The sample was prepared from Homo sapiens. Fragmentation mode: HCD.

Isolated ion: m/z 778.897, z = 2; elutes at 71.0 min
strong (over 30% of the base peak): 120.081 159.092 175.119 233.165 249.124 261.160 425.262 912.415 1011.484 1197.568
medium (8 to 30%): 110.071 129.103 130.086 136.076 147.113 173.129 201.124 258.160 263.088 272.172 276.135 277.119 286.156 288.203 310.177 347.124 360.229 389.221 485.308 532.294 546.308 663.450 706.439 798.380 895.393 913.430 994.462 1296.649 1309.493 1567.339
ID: FLVWVNEEDHLR
Confidence in the match: near certain, 99%
Modified residues: none; Elemental formula: C72H105N19O20; Share of listed intensity explained: 64%; Bond coverage: 8 of 11; Measured neutral mass: 1555.779 Da
Annotation:
immonium H: 110.071
immonium F: 120.081
immonium W: 159.092
y1: 175.119
a2: 233.165
VW-28 internal: 258.160
b2: 261.160
VW internal: 286.156
y2: 288.203
b3: 360.229
y3: 425.262
b4: 546.308
y6: 798.380
y7-17: 895.393
y7: 912.415
y8-17: 994.462
y8: 1011.484
y9: 1197.568